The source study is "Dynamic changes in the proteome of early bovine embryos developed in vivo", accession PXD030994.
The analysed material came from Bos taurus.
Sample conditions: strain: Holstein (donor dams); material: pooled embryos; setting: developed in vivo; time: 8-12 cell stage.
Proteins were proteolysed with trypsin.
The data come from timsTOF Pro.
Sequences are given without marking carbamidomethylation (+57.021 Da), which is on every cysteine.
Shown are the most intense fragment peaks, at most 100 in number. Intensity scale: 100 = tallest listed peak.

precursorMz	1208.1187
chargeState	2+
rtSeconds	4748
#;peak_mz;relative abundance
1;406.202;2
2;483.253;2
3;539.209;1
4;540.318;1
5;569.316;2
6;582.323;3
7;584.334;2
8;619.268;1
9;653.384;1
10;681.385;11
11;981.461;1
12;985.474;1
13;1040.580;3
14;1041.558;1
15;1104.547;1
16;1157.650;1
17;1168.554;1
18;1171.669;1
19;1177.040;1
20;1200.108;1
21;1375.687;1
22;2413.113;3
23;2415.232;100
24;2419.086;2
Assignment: LPQGSVVPYVPNAVEQAGEAVYK (60%) or anything else (40%)
Measured neutral mass: 2414.223 Da
Peak annotations: 1375.687 -> y13 | 483.253 -> b5 | 582.323 -> b6 | 681.385 -> b7 | 1040.580 -> b10